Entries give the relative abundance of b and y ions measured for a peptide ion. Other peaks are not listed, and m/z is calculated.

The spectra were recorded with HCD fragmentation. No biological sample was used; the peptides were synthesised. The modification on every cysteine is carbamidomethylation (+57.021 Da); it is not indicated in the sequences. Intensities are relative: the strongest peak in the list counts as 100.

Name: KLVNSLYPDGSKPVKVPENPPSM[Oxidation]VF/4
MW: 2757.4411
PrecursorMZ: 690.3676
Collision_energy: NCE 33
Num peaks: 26
166.086 100 y1
242.186 6 b2
265.155 26 y2
328.211 1 b6^2
341.255 9 b3
455.298 2 b4
542.330 9 b5
651.367 5 b18^3
651.856 3 b12^2
655.414 30 b6
689.381 13 b19^3
693.328 3 y6
721.732 11 b20^3
749.917 1 b14^2
754.083 2 b21^3
783.093 12 b22^3
813.964 2 b15^2
818.477 36 b7
832.105 10 b23^3
863.499 10 b16^2
976.546 3 b18^2
1030.557 9 b9
1033.568 16 b19^2
1087.578 2 b10
1174.610 6 b11
1302.705 2 b12

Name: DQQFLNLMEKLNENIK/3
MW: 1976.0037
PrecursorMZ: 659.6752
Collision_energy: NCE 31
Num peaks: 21
147.113 25 y1
244.093 82 b2
260.197 10 y2
372.151 20 b3
374.240 8 y3
429.756 3 y7^2
494.277 7 y8^2
503.282 3 y4
519.220 6 b4
559.797 20 y9^2
616.339 27 y10^2
617.325 23 y5
673.361 52 y11^2
729.903 77 y12^2
730.409 76 y6
803.437 100 y13^2
867.466 77 y14^2
987.547 20 y8
1118.587 23 y9
1231.672 7 y10
1345.714 9 y11

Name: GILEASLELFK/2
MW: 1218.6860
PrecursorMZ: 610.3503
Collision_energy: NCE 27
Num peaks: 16
147.113 7 y1
171.113 38 b2
284.197 29 b3
294.181 10 y2
407.265 8 y3
413.239 8 b4
484.277 4 b5
525.297 24 y9^2
536.308 11 y4
571.309 2 b6
649.392 10 y5
736.424 41 y6
807.461 100 y7
813.435 1 b8
936.504 83 y8
1049.588 51 y9

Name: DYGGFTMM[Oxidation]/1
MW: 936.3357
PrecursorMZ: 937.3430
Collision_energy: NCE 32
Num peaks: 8
166.053 18 y1
279.098 20 b2
297.094 100 y2
336.119 19 b3
393.140 47 b4
398.141 94 y3
545.210 12 y4
641.257 33 b6

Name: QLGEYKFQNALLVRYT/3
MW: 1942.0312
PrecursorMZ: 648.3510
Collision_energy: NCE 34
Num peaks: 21
120.066 6 y1
242.150 9 b2
283.129 3 y2
299.171 4 b3
433.724 4 b7^2
439.230 24 y3
538.298 56 y4
539.306 14 y9^2
590.293 7 b10^2
651.382 100 y5
676.888 11 y11^2
758.420 7 y12^2
764.466 70 y6
835.504 30 y7
851.452 14 y14^2
866.441 6 b7
907.994 3 y15^2
949.547 37 y8
1077.605 25 y9
1224.674 27 y10
1352.769 3 y11

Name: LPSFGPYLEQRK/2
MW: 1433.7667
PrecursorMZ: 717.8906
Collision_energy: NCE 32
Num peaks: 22
147.113 2 y1
211.144 20 b2
298.176 17 b3
303.214 4 y2
431.272 20 y3
445.245 5 b4
467.261 18 y7^2
495.772 20 y8^2
502.266 4 b5
560.315 16 y4
569.306 24 y9^2
612.822 20 y10^2
644.838 3 b11^2
661.349 100 y11^2
673.399 14 y5
762.382 2 b7
836.462 8 y6
933.515 58 y7
990.537 75 y8
1137.605 28 y9
1224.637 54 y10
1321.690 8 y11

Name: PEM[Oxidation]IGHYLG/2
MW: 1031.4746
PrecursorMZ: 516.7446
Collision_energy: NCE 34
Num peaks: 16
189.123 22 y2
227.103 27 b2
341.155 100 b6^2
352.187 7 y3
374.138 21 b3
422.687 83 b7^2
479.229 15 b8^2
487.222 5 b4
489.246 7 y4
544.244 5 b5
546.267 10 y5
659.351 7 y6
681.302 83 b6
806.387 15 y7
844.366 12 b7
935.429 11 y8

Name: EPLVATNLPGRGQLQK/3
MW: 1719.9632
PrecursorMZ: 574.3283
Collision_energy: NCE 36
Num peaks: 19
147.113 12 y1
227.103 3 b2
275.171 6 y2
388.255 4 y3
442.259 22 y8^2
498.801 8 y9^2
555.823 11 y10^2
573.336 3 y5
606.346 25 y11^2
611.340 2 b6
641.865 53 y12^2
691.399 17 y13^2
747.941 6 y14^2
786.458 6 y7
883.511 100 y8
996.595 10 y9
1110.638 9 y10
1211.686 4 y11
1282.723 3 y12

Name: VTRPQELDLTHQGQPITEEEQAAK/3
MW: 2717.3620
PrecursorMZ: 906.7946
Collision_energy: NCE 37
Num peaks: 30
147.113 25 y1
201.123 9 b2
218.150 20 y2
289.187 22 y3
357.224 23 b3
417.246 13 y4
470.248 5 b8^2
546.288 18 y5
577.314 5 b10^2
645.844 18 b11^2
675.331 15 y6
709.873 32 b12^2
711.378 15 b6
738.384 29 b13^2
802.413 48 b14^2
804.373 8 y7
824.462 7 b7
850.939 7 b15^2
905.421 22 y8
939.489 100 b8
1018.505 9 y9
1022.527 7 b18^2
1052.573 20 b9
1087.048 10 b19^2
1115.558 45 y10
1151.569 8 b20^2
1153.621 57 b10
1290.680 23 b11
1300.638 14 y12
1603.819 9 b14

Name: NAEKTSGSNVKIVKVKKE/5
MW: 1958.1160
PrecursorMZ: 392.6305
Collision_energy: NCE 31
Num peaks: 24
148.060 53 y1
186.087 10 b2
252.163 13 y4^2
276.155 64 y2
316.211 15 y5^2
365.745 11 y6^2
395.596 14 y10^3
404.250 44 y3
422.287 27 y7^2
424.606 37 y11^3
443.614 100 y12^3
472.624 67 y13^3
486.334 48 y8^2
503.319 33 y4
506.307 14 y14^3
535.868 24 y9^2
544.273 21 b5
549.005 9 y15^3
592.890 26 y10^2
631.414 39 y5
664.917 43 y12^2
708.433 25 y13^2
730.482 22 y6
843.566 15 y7

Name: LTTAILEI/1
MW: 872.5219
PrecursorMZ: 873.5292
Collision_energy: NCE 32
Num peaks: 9
215.139 17 b2
261.145 5 y2
316.187 10 b3
374.229 5 y3
387.224 100 b4
487.313 1 y4
500.308 52 b5
613.392 9 b6
742.435 4 b7

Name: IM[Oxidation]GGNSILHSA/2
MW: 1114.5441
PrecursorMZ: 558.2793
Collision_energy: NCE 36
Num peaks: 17
177.087 8 y2
261.127 20 b2
314.146 100 y3
318.148 4 b3
427.230 33 y4
470.239 9 b9^2
501.737 4 y10^2
540.314 11 y5
576.245 7 b6
627.346 11 y6
689.329 10 b7
741.389 7 y7
798.410 11 y8
802.413 3 b8
855.432 62 y9
939.472 6 b9
1002.467 16 y10

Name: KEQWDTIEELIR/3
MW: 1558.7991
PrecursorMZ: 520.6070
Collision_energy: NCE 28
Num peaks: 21
175.119 19 y1
201.147 2 y3^2
258.145 1 b2
288.203 17 y2
330.190 3 y5^2
344.158 3 b5^2
386.203 4 b3
386.732 7 y6^2
394.682 13 b6^2
401.287 21 y3
515.746 1 b8^2
530.330 43 y4
572.283 4 b4
659.372 100 y5
687.310 13 b5
772.456 8 y6
788.357 41 b6
873.504 3 y7
901.441 10 b7
1030.484 2 b8
1159.527 1 b9